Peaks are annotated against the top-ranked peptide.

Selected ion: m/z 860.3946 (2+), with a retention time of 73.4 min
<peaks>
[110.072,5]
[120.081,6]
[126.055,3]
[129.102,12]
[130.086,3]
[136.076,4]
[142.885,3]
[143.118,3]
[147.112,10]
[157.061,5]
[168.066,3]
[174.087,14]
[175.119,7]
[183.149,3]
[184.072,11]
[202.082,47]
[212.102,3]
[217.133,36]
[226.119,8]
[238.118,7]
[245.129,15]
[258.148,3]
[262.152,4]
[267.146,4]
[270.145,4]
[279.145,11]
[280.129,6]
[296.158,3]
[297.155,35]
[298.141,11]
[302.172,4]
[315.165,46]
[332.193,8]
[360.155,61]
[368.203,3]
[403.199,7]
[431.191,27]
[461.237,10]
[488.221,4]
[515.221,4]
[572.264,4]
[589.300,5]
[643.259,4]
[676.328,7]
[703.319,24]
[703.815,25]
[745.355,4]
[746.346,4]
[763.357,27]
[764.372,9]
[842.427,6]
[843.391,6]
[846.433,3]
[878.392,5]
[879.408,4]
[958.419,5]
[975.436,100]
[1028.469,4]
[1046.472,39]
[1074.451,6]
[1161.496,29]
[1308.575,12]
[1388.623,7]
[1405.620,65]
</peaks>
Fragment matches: 120.08 is F immonium, 129.10 is y1-H2O, 130.09 is y1-NH3, 147.11 is y1, 174.09 is a2, 184.07 is b2-H2O, 202.08 is b2, 217.13 is int. PF-CO, 245.13 is int. PF, 258.15 is y2-NH3, 297.16 is b3-H2O, 298.14 is b3-NH3, 315.17 is b3, 332.19 is y3, 360.16 is int. PFD, 431.19 is y8-NH3²⁺, 461.24 is y4, 488.22 is y9²⁺, 515.22 is y10-NH3²⁺, 572.26 is y5-NH3, 589.30 is y5, 676.33 is y6, 703.32 is y13²⁺, 703.82 is y13²⁺ iso1, 745.36 is b7, 763.36 is y7, 878.39 is y8, 958.42 is y9-NH3, 975.44 is y9, 1028.47 is y10-H2O, 1046.47 is y10, 1161.50 is y11, 1308.58 is y12, 1405.62 is y13
Proposed sequence: NSLPFDAPDSSQEGQK
Assignment confidence: secure
PTMs: none
Formula: C72H110N20O29
Monoisotopic mass: 1718.7748 Da
Precursor error: -0.1 ppm
Backbone bonds with an ion: 13 of 15
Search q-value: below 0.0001
Protein match: Hyccin 2 (Hycc2, Q8C729)
Neutral mass: 1718.775 Da

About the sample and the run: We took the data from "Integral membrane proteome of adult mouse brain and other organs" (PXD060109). organism=Mus musculus. Digestion was done with trypsin.